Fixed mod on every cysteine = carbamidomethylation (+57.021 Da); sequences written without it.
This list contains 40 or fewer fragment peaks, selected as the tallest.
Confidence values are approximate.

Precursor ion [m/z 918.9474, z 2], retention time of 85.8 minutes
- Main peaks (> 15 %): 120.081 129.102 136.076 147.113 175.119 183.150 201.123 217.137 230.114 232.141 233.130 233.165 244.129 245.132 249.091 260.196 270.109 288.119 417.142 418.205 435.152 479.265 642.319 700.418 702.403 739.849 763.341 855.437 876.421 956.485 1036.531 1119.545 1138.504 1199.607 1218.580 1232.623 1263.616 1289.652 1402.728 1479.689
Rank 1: STLGPYGGDLLMVDAN[Deamidated]GR [0.90]
Monoisotopic mass: 1835.8724 Da; Share of listed intensity explained: 21%; Observed mass: 1835.880 Da
Fragment ions:
| m/z | ion |
|---|---|
| 136.076 | imm Y |
| 175.119 | y1 |
| 232.141 | y2 |
| 418.205 | y4 |
| 739.849 | y14^2 |
| 763.341 | y7 |
| 876.421 | y8 |
| 1218.580 | y12 |

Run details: The material is from Sporothrix sp. The digestion used trypsin. Spectra were acquired by HCD fragmentation; the instrument was Orbitrap Exploris 480.